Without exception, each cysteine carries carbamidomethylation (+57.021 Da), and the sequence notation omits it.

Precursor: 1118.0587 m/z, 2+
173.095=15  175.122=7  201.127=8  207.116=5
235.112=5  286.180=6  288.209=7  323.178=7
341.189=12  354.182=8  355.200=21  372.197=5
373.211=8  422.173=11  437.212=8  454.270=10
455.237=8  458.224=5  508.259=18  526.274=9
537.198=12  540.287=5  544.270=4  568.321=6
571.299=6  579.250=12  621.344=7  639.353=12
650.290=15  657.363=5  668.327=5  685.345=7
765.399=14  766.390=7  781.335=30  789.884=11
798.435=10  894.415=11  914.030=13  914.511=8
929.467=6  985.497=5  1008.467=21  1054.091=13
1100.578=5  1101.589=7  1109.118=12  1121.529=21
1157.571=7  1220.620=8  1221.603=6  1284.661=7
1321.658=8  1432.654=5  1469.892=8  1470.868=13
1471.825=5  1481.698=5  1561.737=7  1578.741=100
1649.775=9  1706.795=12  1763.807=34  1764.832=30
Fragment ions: 1578.74 (y13) | 1763.81 (y16) | 781.34 (y6) | 355.20 (b4-H2O) | 1121.53 (y9) | 1008.47 (y8) | 173.10 (b2) | 650.29 (y5) | 639.35 (b8-H2O) | 1706.80 (y15) | 537.20 (y4) | 894.42 (y7) | 422.17 (y3) | 789.88 (y13²⁺) | 454.27 (b5-H2O) | 1649.78 (y14) | 1321.66 (y11) | 373.21 (b4) | 201.13 (LS internal) | 1220.62 (y10) | 685.35 (PCTVLN internal) | 1561.74 (y13-NH3) | 286.18 (b3) | 571.30 (PCTVL internal) | 568.32 (b7-H2O) | 1481.70 (y12) | 657.36 (b8)
Match: TALSVGGAPCTVLNIMLDCDK (0.99)
Modifications: only the fixed ones
Molecular formula: C93H159N25O32S3
Monoisotopic mass: 2234.0745 Da
Mass error: +12.7 ppm
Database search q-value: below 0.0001
From protein: Beta-1,4-galactosyltransferase 7 (B4GALT7, Q9UBV7)
Position in protein: 298-318
Taxon: Homo sapiens

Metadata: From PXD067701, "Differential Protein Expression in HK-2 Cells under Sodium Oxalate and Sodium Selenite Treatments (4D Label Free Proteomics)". Sample organism: Homo sapiens. Sample conditions: strain: HK-2; material: cells. Digestion enzyme: trypsin. Tandem mass spectra were obtained on Q Exactive by means of HCD fragmentation.